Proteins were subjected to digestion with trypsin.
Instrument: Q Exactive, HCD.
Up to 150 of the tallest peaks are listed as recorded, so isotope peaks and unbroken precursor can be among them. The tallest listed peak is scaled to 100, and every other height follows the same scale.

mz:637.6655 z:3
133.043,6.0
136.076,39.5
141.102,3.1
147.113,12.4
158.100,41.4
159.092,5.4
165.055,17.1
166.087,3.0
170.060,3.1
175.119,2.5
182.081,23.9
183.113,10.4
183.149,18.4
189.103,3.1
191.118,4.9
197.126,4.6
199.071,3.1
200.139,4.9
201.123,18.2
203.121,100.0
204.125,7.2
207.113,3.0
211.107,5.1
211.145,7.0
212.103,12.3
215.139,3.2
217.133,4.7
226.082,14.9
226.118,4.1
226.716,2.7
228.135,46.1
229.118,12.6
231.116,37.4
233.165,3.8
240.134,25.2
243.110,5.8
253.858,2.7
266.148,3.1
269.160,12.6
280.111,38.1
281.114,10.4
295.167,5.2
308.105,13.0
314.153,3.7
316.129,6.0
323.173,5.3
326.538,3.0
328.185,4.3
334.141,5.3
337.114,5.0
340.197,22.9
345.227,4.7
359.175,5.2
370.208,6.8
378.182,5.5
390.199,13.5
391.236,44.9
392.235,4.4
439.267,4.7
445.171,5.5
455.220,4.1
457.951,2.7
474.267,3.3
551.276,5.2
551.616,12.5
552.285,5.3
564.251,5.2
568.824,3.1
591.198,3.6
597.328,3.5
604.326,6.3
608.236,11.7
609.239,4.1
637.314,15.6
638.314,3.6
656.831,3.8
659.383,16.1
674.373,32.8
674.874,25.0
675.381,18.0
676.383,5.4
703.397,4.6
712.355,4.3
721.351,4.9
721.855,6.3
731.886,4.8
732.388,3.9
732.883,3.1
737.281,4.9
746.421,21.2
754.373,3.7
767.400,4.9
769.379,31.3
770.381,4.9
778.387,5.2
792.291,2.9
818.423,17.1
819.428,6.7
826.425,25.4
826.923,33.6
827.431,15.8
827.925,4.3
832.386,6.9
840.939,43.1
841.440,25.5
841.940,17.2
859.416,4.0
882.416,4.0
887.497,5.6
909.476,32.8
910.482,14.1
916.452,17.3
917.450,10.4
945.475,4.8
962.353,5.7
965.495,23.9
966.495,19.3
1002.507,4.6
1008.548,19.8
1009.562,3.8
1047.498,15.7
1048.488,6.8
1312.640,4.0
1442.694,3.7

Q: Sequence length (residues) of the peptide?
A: Length: 17 residues.

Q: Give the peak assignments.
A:
y(1) +K 147.113
y(3) +PF 391.236
y(7) 746.421
y(8) +Y 909.476
y(9) +V 1008.548
y(10)²⁺ +K 568.824
y(12)²⁺ +PN 674.373
y(13)²⁺ +D 731.886
y(14)²⁺ +A 767.400
y(15)²⁺ +F 840.939
b(2) +MV 231.116
b(3) +F 378.182
b(5) +AD 564.251
b(9) 1002.507
a(2) 203.121
internal-AGN 243.110
internal-FAD 334.141
internal-PNK 340.197
internal-PNKV 439.267
imm(Y) 136.076
a(2) M+1 204.125
y(3) M+1 392.235
y(12)²⁺ M+1 674.874
y(12)²⁺ M+2 675.381
y(13)²⁺ M+1 732.388
y(15)²⁺ M+1 841.440
y(15)²⁺ M+2 841.940
y(8) M+1 910.482

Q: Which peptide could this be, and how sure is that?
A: MVFADPNKVYAGNLPFK (prob. 99%)

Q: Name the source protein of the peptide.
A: RRM domain-containing protein (NEMVEDRAFT_v1g246171, A7SMA7), residues 6 to 22; number of other genes with the same peptide: 1.

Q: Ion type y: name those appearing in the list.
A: y1, y3, y7, y8, y9, y10, y12, y13, y14 and y15.

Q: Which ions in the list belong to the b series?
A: b2, b3, b5 and b9.